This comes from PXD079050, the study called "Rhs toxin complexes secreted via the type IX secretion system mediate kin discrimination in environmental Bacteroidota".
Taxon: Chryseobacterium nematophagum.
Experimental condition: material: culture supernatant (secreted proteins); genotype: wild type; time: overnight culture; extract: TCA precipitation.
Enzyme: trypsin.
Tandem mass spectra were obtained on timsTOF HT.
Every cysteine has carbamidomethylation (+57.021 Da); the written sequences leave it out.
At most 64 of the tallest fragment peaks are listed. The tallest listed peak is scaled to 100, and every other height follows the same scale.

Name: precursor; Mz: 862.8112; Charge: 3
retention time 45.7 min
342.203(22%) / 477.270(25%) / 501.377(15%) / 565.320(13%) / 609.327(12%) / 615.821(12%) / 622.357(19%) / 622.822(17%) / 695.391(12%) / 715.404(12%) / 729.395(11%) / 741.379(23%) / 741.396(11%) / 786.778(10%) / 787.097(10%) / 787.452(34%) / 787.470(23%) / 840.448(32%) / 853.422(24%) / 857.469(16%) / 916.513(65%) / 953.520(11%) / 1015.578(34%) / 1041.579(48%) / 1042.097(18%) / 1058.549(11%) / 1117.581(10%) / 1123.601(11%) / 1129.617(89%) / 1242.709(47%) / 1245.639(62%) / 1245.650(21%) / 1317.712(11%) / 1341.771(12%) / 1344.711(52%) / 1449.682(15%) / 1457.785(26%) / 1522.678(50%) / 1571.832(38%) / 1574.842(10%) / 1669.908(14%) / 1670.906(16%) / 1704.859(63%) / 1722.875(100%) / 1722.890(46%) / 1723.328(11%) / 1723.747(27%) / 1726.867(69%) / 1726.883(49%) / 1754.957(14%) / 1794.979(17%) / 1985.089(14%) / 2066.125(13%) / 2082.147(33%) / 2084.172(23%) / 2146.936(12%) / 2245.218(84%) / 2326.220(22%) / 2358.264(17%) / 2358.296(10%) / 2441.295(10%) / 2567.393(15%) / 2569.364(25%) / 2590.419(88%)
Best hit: LDIYPTKVEGQ[+0.9840]VINVEGNDKILK 0.50 / something else 0.50
Matched peaks: 342.203 (b3); 501.377 (y4); 565.320 (y10^2); 729.395 (b13^2); 787.470 (y7); 916.513 (y8); 1015.578 (y9); 1041.579 (y19^2); 1129.617 (y10); 1242.709 (y11); 1245.639 (b11); 1341.771 (y12); 1344.711 (b12); 1457.785 (b13); 1571.832 (b14); 1670.906 (b15); 1985.089 (y18); 2082.147 (y19); 2245.218 (y20); 2358.296 (y21)